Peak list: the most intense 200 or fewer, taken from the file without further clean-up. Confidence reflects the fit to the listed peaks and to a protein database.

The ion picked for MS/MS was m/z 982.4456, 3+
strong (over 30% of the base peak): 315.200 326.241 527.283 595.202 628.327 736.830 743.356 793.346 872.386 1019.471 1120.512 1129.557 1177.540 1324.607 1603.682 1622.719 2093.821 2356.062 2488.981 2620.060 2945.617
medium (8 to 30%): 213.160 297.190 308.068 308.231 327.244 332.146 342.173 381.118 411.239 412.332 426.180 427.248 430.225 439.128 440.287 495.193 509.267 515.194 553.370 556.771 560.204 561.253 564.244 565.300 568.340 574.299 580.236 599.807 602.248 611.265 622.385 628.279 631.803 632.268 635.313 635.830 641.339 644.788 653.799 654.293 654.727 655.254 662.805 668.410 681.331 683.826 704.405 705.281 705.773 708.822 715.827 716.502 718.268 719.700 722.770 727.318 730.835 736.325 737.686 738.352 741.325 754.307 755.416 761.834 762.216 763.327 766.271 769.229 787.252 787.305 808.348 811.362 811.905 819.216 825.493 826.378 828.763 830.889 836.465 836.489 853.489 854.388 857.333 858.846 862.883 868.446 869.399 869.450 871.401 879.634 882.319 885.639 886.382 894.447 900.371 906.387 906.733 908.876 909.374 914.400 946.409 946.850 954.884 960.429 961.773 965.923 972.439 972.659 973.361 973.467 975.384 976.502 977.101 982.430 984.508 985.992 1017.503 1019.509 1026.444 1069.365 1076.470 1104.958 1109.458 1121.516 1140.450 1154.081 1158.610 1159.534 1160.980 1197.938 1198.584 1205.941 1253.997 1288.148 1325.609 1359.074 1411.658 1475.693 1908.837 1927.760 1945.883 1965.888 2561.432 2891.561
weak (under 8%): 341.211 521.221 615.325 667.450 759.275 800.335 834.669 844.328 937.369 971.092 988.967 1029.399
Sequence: VIILNNWEM[Oxidation]C[Carbamidomethyl]ANM[Oxidation]FGTFEDTPDPAK (0.99)
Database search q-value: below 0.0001
Identified fragments: 315.200 [y3], 430.225 [y4], 527.283 [y5], 628.327 [y6], 743.356 [y7], 872.386 [y8], 1019.471 [y9], 1120.512 [y10], 1177.540 [y11], 1324.607 [y12], 662.805 [y12++], 736.325 [y13++], 793.346 [y14++], 908.876 [y16++], 1253.997 [y21++], 2620.060 [y22], 213.160 [b2], 326.241 [b3], 553.370 [b5], 853.489 [b7], 1129.557 [b9], 297.190 [y3-H2O], 509.267 [y5-H2O], 854.388 [y8-H2O], 1159.534 [y11-H2O], 653.799 [y12-H2O++], 727.318 [y13-H2O++], 900.371 [y16-NH3++], 2488.981 [y21-H2O], 308.231 [b3-H2O], 836.465 [b7-NH3], 1603.682 [b13-H2O], 1908.837 [b16-H2O], 825.493 [a7], 327.244 [b3 M+1], 736.830 [y13++ M+1], 909.374 [y16++ M+1], 1121.516 [y10 M+1], 1325.609 [y12 M+1]

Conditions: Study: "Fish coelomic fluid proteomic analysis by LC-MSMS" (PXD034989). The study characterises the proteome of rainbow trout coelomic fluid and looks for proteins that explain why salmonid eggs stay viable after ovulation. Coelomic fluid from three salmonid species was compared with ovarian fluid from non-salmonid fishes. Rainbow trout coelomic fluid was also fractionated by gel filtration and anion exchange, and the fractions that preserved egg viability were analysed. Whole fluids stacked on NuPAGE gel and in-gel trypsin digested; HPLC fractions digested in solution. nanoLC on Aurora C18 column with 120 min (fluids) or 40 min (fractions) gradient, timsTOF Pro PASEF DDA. Proteins were digested with trypsin. Note that the instrument was timsTOF Pro.